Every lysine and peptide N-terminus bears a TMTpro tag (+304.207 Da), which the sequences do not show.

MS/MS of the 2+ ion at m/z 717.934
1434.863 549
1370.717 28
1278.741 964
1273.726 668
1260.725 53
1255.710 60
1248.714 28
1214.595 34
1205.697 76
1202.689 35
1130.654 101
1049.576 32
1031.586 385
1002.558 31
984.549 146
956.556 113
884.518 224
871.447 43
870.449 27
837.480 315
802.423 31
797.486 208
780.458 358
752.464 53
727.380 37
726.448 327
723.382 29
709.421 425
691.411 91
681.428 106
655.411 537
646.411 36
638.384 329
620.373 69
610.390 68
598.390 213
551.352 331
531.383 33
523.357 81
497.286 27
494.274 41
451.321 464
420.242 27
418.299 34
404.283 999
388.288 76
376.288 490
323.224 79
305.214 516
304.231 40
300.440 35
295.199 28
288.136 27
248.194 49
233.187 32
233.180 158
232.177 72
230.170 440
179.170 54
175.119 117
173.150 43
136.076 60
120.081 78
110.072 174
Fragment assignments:
y_1: 451.32
y_2: 598.39
y_3: 655.41
y_4: 726.45
y_5: 797.49
y_6: 884.52
y_7: 1031.59
b_1: 404.28
b_2: 551.35
b_3: 638.38
b_4: 709.42
b_5: 780.46
b_6: 837.48
b_7: 984.55
b_3-H2O: 620.37
b_4-H2O: 691.41
a_1: 376.29
a_2: 523.36
a_3: 610.39
a_4: 681.43
a_5: 752.46
a_7: 956.56
precursor: 1434.86
immonium F: 120.08
intact tag: 305.21
Sequence: VFSAAGFK
Probability correct: 0.99
Elemental formula: C56[13C]14H109N11[15N]4O16 | Explained intensity: 65% | Bond coverage: 7 of 7 | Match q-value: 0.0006 | Protein's organism: Homo sapiens | Specificity: one end was not made by the enzyme

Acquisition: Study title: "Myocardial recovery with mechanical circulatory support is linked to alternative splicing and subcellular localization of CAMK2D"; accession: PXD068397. Biological source: Homo sapiens. Peptides were generated by digestion with trypsin. Measured on Q Exactive HF-X. Peaks come from MaxQuant's processed lists, in which most multiply charged fragments are given as 1+.